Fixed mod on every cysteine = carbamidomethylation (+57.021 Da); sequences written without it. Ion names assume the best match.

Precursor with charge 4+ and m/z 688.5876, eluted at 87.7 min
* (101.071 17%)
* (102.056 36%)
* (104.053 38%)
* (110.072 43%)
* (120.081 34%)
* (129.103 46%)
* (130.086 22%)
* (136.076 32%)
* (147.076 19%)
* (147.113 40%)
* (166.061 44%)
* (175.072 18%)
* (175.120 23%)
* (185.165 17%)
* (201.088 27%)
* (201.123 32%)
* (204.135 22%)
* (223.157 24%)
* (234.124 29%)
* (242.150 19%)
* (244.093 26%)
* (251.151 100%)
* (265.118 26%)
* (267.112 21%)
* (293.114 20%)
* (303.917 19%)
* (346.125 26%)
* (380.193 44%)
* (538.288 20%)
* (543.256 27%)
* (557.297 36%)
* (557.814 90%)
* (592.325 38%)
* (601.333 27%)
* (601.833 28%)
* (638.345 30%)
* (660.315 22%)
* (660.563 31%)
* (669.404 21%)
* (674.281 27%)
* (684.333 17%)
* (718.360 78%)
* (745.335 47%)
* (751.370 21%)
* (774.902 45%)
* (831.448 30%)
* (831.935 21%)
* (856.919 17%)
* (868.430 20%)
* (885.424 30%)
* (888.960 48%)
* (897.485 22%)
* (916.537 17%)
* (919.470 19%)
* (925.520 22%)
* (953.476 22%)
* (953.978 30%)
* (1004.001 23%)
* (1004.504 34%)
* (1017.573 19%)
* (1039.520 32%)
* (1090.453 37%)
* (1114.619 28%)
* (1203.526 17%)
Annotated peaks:
101.071 → imm. Q
102.056 → imm. E
104.053 → imm. M
110.072 → imm. H
129.103 → y1-18
130.086 → y1-17
136.076 → imm. Y
147.113 → y1
201.123 → int. SL
223.157 → a2
242.150 → int. LQ
251.151 → b2
265.118 → int. EY-28
267.112 → int. HE
293.114 → int. EY
346.125 → int. TED
380.193 → b3
543.256 → b4
638.345 → y11^2+
660.315 → y22^4+
660.563 → y22^4+ iso1
684.333 → precursor-17^4+
718.360 → y12^2+
745.335 → b6
774.902 → y13^2+
831.448 → y14^2+
888.960 → y15^2+
897.485 → y8
953.476 → y16^2+
953.978 → y16^2+ iso1
1004.001 → y17^2+
1004.504 → y17^2+ iso1
1039.520 → y18^2+
1090.453 → b9
1203.526 → b10
Likeliest peptide: IHEYMATEDLICHLQGDHSLLQK, firm, 99%
Monoisotopic mass: 2750.3156 Da
Precursor mass error: +2.1 ppm
Explained intensity: 60%
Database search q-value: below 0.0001
From protein: Filamin A-interacting protein 1-like (Filip1l, Q6P6L0)
Residues: 724-746
Taxon: Mus musculus
Order not fixed by the main ion series: H13-Q15, G16-Q22

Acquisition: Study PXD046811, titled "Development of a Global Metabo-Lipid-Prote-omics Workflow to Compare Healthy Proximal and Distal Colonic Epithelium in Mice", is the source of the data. The sample analysed here came from Mus musculus. Sample conditions: genotype: wild type; health: healthy. Enzyme used for proteolysis: trypsin. Mass spectrometer Q Exactive HF-X, fragmentation HCD.